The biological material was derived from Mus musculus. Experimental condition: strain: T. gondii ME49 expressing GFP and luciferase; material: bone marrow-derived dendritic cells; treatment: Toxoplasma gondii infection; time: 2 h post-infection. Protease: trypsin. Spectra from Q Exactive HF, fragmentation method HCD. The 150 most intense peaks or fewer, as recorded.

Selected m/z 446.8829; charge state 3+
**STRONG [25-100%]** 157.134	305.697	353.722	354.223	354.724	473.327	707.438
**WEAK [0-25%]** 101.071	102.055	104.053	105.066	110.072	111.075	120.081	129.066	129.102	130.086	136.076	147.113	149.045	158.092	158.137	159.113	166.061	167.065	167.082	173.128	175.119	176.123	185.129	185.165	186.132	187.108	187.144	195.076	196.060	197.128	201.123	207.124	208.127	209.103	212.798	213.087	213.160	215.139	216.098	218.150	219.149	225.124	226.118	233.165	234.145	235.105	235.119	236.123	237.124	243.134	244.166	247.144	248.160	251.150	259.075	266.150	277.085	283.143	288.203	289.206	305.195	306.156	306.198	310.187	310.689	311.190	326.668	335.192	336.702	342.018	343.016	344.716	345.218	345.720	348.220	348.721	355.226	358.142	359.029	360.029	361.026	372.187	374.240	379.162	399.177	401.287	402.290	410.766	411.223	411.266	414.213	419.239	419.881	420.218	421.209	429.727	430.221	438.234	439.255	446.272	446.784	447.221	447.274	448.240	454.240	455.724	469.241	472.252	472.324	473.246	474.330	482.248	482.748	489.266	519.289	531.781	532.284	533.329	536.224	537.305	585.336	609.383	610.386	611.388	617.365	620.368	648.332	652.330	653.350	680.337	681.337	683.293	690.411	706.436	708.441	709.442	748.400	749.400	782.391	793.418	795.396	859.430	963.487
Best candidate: EM(+15.99)VSQYLHTSK
Confidence in the match: probable
Alternatives: none
Modifications: oxidation on M2; Theoretical neutral mass: 1337.6286 Da; Precursor error: -1.3 ppm; Explained intensity: 10%; Species: Mus musculus; Observed mass: 1337.627 Da
Ions assigned:
ion	m/z
imm(Q)	101.071
a1	102.055
imm(M)	104.053
imm(H)	110.072
imm(H) iso1	111.075
y1-H2O	129.102
y1-NH3	130.086
imm(Y)	136.076
y1	147.113
b2-CH4SO	213.087
y2	234.145
b2-H2O	259.075
b2	277.085
y3	335.192
b3-H2O	358.142
y7-H2O²⁺	429.727
y7-NH3²⁺	430.221
y4-H2O	454.240
y4	472.252
y8-H2O²⁺	473.246
y8²⁺	482.248
y8²⁺ iso1	482.748
y9²⁺	531.781
y9²⁺ iso1	532.284
y5	585.336
y6	748.400
y6 iso1	749.400
y7-NH3	859.430
y8	963.487